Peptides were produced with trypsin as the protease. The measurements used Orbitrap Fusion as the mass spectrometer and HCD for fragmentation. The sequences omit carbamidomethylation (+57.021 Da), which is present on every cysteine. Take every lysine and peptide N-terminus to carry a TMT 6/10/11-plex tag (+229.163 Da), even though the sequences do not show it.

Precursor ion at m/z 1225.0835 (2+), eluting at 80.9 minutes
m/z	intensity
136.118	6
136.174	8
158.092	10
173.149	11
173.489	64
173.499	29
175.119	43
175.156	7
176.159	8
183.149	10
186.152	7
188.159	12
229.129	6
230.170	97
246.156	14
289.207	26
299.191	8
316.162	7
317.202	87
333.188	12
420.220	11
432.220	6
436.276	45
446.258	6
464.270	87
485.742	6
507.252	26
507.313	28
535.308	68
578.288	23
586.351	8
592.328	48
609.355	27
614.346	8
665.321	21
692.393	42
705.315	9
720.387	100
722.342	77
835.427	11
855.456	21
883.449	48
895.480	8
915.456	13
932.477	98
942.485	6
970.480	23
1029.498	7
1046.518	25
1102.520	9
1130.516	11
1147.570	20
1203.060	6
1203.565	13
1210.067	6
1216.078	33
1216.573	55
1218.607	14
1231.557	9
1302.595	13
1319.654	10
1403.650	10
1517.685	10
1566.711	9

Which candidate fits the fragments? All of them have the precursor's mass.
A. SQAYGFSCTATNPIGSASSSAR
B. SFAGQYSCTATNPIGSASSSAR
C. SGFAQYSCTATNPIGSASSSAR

B = SFAGQYSCTATNPIGSASSSAR. Matched b and y ions by option: 23 for A, 27 for B and 25 for C.

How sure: very high
Fragment ions:
  175.119 y1
  246.156 y2
  333.188 y3
  420.220 y4
  507.252 y5
  578.288 y6
  665.321 y7
  722.342 y8
  835.427 y9
  932.477 y10
  1046.518 y11
  1147.570 y12
  1218.607 y13
  1319.654 y14
  1566.711 y16
  317.202 b1
  464.270 b2
  535.308 b3
  592.328 b4
  720.387 b5
  883.449 b6
  970.480 b7
  1130.516 b8
  1231.557 b9
  1302.595 b10
  1403.650 b11
  1517.685 b12
  158.092 y1-NH3
  229.129 y2-NH3
  316.162 y3-NH3
  705.315 y8-NH3
  915.456 y10-NH3
  1029.498 y11-NH3
  446.258 b2-H2O
  289.207 a1
  436.276 a2
  507.313 a3
  692.393 a5
  855.456 a6
  942.485 a7
  1102.520 a8
  1203.565 a9
  1216.078 parent-H2O^2+
  1216.573 parent-NH3^2+
  230.170 intact tag